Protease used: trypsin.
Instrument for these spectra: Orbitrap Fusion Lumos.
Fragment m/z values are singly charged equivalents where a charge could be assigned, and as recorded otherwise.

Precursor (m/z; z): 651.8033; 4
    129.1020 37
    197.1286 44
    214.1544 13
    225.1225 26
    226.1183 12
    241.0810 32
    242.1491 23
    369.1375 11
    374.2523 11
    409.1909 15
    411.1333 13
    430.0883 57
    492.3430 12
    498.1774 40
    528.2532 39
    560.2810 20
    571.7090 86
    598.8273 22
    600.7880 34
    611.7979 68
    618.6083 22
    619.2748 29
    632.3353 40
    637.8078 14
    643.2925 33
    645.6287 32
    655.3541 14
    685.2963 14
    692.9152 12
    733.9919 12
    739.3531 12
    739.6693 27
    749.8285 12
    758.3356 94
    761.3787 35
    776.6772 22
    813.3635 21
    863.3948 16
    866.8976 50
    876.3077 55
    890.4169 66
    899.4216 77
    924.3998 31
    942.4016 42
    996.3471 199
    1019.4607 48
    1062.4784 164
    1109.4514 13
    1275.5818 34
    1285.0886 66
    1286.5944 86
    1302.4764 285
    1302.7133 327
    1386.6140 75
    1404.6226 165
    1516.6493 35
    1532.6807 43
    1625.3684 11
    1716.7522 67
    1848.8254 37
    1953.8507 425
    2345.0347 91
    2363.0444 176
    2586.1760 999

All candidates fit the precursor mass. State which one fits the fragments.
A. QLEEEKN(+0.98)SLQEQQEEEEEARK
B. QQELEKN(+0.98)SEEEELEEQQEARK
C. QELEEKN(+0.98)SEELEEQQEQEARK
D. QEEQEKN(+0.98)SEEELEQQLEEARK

Option A: QLEEEKN(+0.98)SLQEQQEEEEEARK. Per candidate, the matched b and y ions number 12 for A, 3 for B, 5 for C and 2 for D.

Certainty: 0.98
Peak assignments:
129.1020: y1-H2O+
214.1544: a2+
225.1225: b2-NH3+
242.1491: b2+
374.2523: y3+
528.2532: b9-NH3++
600.7880: b10++
632.3353: y5+
739.3531: b6-H2O+
758.3356: y12-NH3++
761.3787: y6+
866.8976: y14++
890.4169: y7+
942.4016: b8-NH3+
1019.4607: y8+
1275.5818: y10+
1386.6140: y11-H2O+
1404.6226: y11+
1532.6807: y12+
2345.0347: y19-H2O+
2363.0444: y19+